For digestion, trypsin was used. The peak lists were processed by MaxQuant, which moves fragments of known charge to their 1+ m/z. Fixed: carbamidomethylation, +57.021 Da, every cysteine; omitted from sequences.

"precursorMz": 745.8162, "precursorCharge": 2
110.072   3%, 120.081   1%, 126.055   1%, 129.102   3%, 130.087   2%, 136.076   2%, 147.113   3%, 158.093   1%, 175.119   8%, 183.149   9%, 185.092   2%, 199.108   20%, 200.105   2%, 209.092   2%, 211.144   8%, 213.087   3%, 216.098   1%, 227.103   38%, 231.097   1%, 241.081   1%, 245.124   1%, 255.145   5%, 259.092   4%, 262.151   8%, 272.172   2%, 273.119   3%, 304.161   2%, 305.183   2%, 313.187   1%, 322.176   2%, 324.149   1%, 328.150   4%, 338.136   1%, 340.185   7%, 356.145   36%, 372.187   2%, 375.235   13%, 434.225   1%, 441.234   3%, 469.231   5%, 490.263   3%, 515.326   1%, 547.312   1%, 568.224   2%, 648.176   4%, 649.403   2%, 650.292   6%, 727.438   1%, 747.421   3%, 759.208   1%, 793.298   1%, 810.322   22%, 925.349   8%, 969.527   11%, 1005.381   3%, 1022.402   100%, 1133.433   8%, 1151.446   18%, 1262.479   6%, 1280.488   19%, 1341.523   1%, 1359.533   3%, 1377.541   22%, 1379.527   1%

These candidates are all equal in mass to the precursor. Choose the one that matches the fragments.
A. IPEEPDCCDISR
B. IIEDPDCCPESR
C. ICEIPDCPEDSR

A
How many b and y ions match? 14 for A, 3 for B and 3 for C.

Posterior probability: 0.99
Assignments: y1-NH3 = 158.09; y1 = 175.12; a2 = 183.15; int PD-CO = 185.09; int PE-CO = 199.11; int PE-H2O = 209.09; b2 = 211.14; int PD = 213.09; int PE = 227.10; int EE-CO = 231.10; int EE-H2O = 241.08; y2-NH3 = 245.12; int EE = 259.09; y2 = 262.15; b3-H2O = 322.18; int PEE-H2O = 338.14; b3 = 340.19; int PEE = 356.15; y3 = 375.24; a4 = 441.23; b4 = 469.23; y4 = 490.26; int PEEPD = 568.22; int PDCCD = 648.18; y5 = 650.29; y6-NH3 = 793.30; y6 = 810.32; y7 = 925.35; y8-NH3 = 1005.38; y8 = 1022.40; y9-H2O = 1133.43; y9 = 1151.45; y10-H2O = 1262.48; y10 = 1280.49; y11-H2O = 1359.53; y11 = 1377.54